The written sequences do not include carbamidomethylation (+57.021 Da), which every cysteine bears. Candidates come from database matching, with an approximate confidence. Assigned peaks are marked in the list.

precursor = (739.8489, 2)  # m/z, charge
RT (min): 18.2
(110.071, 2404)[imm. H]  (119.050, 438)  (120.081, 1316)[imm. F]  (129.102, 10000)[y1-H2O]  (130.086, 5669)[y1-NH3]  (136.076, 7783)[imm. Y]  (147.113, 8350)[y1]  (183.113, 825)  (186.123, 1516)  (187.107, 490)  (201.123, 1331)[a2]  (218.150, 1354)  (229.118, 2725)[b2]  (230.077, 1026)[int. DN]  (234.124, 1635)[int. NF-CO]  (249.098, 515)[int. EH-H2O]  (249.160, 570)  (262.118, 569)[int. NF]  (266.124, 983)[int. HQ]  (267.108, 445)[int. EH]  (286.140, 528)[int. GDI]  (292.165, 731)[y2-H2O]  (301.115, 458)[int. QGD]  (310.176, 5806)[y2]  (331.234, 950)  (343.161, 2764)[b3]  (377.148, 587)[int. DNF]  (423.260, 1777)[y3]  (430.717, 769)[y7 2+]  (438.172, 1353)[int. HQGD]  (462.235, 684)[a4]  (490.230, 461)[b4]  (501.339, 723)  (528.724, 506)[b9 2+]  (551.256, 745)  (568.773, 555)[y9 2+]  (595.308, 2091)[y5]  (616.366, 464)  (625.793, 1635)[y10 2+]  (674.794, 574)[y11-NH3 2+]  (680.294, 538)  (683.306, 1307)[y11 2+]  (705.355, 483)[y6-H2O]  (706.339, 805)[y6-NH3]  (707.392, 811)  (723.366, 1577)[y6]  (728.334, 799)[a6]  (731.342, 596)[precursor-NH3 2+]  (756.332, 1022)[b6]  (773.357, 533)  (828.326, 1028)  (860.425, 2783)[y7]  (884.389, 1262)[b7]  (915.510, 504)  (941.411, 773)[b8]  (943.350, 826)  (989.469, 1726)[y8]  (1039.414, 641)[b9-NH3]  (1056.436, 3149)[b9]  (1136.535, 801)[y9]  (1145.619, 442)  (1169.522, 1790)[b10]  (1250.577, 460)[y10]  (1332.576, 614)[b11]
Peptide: LDNFEHQGDIYK, 99%
PTMs: none
Theoretical neutral mass: 1477.6838 Da
Cleavages seen: 11 of 11
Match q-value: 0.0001
Order not shown by the fragments: none
Likely interfering peptide: GKM(+15.99)TQEAVDGILAK, charge 2, m/z 738.89; its peaks: b2 = 186.123, y2 = 218.150, y3 = 331.234, y5 = 501.339, y6 = 616.366, y9 = 915.510

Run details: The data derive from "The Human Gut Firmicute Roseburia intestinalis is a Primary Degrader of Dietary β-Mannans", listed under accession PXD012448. Organism(s): Roseburia intestinalis L1-82. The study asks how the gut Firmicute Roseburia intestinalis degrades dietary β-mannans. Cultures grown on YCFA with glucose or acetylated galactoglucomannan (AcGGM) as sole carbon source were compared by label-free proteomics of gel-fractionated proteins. Recorded for this sample: strain: L1-82; genome: PRJNA30005; medium: YCFA with 0.5% glucose; time: mid-exponential phase. For digestion, trypsin was used. The mass spectrometer used was Q Exactive, with HCD as the fragmentation method.